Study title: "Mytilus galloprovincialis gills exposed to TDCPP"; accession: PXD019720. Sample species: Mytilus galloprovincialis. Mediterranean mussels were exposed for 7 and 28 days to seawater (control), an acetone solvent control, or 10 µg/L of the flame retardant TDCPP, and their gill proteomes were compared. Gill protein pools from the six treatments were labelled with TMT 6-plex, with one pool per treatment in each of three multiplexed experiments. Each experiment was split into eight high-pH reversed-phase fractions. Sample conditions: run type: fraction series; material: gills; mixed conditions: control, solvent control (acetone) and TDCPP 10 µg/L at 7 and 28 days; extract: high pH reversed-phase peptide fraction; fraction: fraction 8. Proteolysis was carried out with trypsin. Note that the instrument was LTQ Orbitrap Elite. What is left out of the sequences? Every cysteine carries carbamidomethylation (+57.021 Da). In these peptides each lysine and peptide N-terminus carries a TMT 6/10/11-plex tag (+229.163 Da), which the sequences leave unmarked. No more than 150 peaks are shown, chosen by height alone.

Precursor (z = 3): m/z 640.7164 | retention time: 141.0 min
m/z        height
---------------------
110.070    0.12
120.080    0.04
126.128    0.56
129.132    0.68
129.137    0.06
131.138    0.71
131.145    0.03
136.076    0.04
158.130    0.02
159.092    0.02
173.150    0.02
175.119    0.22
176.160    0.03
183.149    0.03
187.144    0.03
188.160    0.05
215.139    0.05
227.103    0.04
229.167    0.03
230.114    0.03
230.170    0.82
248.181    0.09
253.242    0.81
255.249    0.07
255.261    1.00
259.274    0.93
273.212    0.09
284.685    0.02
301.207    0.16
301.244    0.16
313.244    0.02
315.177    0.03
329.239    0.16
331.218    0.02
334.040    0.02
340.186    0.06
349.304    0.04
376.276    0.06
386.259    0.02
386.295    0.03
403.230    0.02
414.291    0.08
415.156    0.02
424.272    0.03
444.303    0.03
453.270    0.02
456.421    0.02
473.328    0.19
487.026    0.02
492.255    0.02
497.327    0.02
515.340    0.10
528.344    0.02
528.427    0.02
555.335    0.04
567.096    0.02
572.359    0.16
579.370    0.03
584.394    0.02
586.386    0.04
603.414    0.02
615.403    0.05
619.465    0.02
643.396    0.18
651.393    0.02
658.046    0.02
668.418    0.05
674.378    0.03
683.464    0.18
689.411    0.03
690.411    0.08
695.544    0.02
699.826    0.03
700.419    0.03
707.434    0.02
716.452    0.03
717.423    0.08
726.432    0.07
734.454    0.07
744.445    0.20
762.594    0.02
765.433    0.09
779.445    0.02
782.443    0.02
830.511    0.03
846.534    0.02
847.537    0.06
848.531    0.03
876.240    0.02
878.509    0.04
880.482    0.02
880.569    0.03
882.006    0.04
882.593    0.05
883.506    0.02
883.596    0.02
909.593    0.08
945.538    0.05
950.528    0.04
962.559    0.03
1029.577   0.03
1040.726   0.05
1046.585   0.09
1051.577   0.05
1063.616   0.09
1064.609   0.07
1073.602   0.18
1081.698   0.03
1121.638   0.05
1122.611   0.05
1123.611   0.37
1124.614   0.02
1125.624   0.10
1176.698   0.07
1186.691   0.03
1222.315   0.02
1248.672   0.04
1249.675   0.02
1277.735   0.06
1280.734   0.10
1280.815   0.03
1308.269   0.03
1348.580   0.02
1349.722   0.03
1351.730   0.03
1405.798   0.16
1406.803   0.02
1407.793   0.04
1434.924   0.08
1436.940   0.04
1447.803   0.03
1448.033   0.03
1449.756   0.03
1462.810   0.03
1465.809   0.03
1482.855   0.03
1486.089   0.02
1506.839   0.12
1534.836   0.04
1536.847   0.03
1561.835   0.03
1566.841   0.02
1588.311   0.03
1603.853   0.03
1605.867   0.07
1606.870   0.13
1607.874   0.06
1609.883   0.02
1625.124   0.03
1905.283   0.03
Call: AITGATLTDIMAKR
Probability: 0.99
Modified residues: only the fixed ones
Chemical formula: C78[13C]8H152N20[15N]2O24S
Mass error: -0.3 ppm
Bonds covered: 12 of 13
Neutral mass: 1919.127 Da
Residues the ladder does not order: A12-K13
Peak annotations: 175.119 is y1 +R, 603.414 is y3 +AK, 734.454 is y4 +M, 847.537 is y5 +I, 424.272 is y5²⁺, 962.559 is y6 +D, 1063.616 is y7 +T, 1176.698 is y8 +L, 1277.735 is y9 +T, 1405.798 is y11 +GA, 1506.839 is y12 +T, 301.207 is b1 +A, 414.291 is b2 +I, 515.340 is b3 +T, 572.359 is b4 +G, 643.396 is b5 +A, 744.445 is b6 +T, 1073.602 is b9 +LTD, 1186.691 is b10 +I, 586.386 is y3-NH3, 717.423 is y4-NH3, 830.511 is y5-NH3, 945.538 is y6-NH3, 1046.585 is y7-NH3, 497.327 is b3-H2O, 726.432 is b6-H2O, 273.212 is a1, 386.295 is a2, 615.403 is a5, 716.452 is a6, 230.114 is internal-TGA, 230.170 is whole tag, 126.128 is reporter ion, 129.132 is reporter ion, 129.137 is reporter ion, 131.138 is reporter ion, 131.145 is reporter ion, 1406.803 is y11 13C